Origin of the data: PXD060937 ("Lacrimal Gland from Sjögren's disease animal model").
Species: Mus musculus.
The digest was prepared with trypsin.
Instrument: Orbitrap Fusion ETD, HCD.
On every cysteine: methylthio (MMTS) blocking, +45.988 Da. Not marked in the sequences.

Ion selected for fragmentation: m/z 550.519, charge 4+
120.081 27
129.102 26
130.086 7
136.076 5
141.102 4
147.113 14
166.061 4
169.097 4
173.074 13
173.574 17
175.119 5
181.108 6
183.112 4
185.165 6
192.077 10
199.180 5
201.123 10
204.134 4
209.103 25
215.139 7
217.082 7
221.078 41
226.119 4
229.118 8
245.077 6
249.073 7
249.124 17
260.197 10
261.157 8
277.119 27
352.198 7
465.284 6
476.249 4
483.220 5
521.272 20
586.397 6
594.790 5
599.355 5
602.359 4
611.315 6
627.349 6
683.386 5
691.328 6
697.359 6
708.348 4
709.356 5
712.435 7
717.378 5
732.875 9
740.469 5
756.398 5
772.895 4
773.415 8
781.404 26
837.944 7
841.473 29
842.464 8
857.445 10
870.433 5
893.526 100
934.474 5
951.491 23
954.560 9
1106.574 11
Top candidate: CVFELPAENAKPHDVEINK
Reliability: 0.99
Mods: only the fixed ones | Formula: C96H151N25O30S2 | Monoisotopic mass: 2198.0500 Da | Explained intensity: 34% | Protein: Vesicle-associated membrane protein-associated protein B (Vapb, Q9QY76) | Protein positions: 121-139 | Species: Mus musculus | Neutral mass: 2198.047 Da | Residues whose order the peaks leave open: C1-V2, F3-E4, E8-K11, P12-H13, D14-I17
Identified fragments: y1+ +K (147.113); y2+ +N (261.157); y6+ (717.378); y8+ +PH (951.491); y8++ (476.249); y12++ (697.359); y13++ +A (732.875); y14++ +P (781.404); y14+++ (521.272); y15++ +L (837.944); b2+ +CV (249.073); y1-H2O+ (129.102); y1-NH3+ (130.086); y14-NH3++ (772.895); a2+ (221.078); internal PAENA (483.220); internal PAENAK (611.315); imm. F (120.081)